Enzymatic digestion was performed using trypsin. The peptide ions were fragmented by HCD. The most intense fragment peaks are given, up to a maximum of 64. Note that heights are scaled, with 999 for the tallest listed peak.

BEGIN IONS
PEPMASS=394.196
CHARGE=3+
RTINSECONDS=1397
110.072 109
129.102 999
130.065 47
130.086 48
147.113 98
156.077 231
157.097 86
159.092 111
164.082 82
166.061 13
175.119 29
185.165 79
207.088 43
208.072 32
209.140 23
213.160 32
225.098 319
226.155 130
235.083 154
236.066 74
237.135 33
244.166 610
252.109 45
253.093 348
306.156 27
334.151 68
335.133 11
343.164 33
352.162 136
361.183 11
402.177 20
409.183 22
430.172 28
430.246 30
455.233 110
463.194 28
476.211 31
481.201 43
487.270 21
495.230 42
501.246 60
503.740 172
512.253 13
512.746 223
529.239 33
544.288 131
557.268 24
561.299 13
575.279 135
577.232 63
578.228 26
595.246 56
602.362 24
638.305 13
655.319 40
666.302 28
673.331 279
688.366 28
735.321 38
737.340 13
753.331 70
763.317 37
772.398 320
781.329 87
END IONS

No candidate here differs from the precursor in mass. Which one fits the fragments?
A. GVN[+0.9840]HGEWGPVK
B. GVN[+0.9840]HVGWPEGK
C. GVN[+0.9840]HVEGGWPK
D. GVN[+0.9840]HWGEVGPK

The answer is C. Per candidate, the matched b and y ions number 8 for A, 7 for B, 11 for C and 8 for D.

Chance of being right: 99%
Peak identities:
ion	m/z
imm(H)	110.072
a2	129.102
y1-17	130.086
y1	147.113
b2	157.097
imm(W)	159.092
int HV-28	209.140
int N[+0.9840]H-28	225.098
y2-18	226.155
int HV	237.135
y2	244.166
int N[+0.9840]H	253.093
int VEGG	343.164
int VN[+0.9840]H	352.162
b4	409.183
int EGGW	430.172
y3	430.246
y8^2	455.233
int N[+0.9840]HVE	481.201
y4	487.270
y9-18^2	503.740
y9^2	512.746
y5	544.288
y6-18	655.319
y6	673.331
y7	772.398